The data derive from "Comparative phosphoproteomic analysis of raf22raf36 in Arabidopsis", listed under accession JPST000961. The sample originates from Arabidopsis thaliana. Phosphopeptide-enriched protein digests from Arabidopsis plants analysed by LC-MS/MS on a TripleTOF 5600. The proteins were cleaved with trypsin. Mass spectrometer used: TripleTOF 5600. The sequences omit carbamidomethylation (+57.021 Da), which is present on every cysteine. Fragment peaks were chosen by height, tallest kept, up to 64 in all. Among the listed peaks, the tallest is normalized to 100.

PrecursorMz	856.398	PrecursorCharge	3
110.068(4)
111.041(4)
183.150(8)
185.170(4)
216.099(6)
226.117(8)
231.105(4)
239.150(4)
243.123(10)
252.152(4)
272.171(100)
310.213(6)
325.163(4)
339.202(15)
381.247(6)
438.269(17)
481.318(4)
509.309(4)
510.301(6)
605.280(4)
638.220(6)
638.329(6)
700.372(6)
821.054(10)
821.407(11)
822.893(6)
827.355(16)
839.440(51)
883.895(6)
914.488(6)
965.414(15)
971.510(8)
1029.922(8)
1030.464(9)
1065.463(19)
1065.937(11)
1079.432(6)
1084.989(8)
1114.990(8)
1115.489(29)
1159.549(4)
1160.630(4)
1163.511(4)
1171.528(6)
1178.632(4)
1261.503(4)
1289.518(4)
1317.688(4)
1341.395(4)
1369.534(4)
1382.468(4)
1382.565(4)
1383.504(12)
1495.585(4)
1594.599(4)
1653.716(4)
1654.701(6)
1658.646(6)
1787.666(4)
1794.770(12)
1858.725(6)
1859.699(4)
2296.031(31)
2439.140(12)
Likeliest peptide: GAPIVAEYLGGAVNCDAHHM[Oxidation]TDPR
Certainty: 0.90
Could also be: none in contention
Formula: C108H167N33O36S2 | Calculated monoisotopic mass: 2566.1693 Da | Residues the ladder does not order: G1-A2, G11-V13, N14-D22, P23-R24
Peak annotations:
y2	272.171
y11	1369.534
y15	1653.716
y15²⁺	827.355
y16²⁺	883.895
y17²⁺	965.414
y18²⁺	1029.922
y19²⁺	1065.463
y20²⁺	1114.990
y21²⁺	1171.528
y22	2439.140
b3	226.117
b4	339.202
b5	438.269
b6	509.309
b7	638.329
b9	914.488
b10	971.510
b22	2296.031
a6	481.318
internal-PIV	310.213
internal-APIV	381.247
y15 iso1	1654.701